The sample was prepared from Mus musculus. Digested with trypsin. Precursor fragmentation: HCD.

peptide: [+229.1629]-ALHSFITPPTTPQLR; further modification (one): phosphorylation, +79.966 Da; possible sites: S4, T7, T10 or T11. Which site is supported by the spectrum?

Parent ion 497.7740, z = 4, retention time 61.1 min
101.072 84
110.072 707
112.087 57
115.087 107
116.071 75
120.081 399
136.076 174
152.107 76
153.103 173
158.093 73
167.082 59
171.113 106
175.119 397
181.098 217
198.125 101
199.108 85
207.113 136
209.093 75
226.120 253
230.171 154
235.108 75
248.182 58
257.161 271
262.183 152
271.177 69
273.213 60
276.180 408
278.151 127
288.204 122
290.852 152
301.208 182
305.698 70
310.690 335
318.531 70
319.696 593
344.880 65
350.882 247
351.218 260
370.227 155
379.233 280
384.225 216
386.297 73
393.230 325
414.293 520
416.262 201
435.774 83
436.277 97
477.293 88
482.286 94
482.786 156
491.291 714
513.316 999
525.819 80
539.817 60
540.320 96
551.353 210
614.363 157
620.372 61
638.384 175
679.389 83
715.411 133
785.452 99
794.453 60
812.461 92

The position is T7, as in [+229.1629]-ALHSFIT[+79.9663]PPTTPQLR. Supporting ion data: b4(2+) at 319.696, b5(2+) at 393.230 and b4 at 638.384. Fit: T7, not S4. The ion evidence from y6 at 715.411 and y7 at 812.461 matches a modified T7 and not a modification on T10. With the modification on T7 there is a fit to y5 at 614.363, y6 at 715.411 and y7 at 812.461; with it on T11 there is not.

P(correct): 99%
Fragment ions:
175.119,y1
288.204,y2
416.262,y3
513.316,y4
257.161,y4(2+)
614.363,y5
715.411,y6
812.461,y7
301.208,b1
414.293,b2
551.353,b3
276.180,b3(2+)
638.384,b4
319.696,b4(2+)
785.452,b5
393.230,b5(2+)
158.093,y1-NH3
271.177,y2-NH3
794.453,y7-H2O
620.372,b4-H2O
310.690,b4-H2O(2+)
384.225,b5-H2O(2+)
491.291,b7-H3PO4(2+)
539.817,b8-H3PO4(2+)
273.213,a1
386.297,a2
171.113,internal PT-CO
181.098,internal PT-H2O
198.125,internal PQ-CO
199.108,internal PT
207.113,internal SF-CO
226.120,internal PQ
235.108,internal SF
101.072,imm(Q)
110.072,imm(H)
112.087,imm(R-NH3)
120.081,imm(F)
230.171,intact tag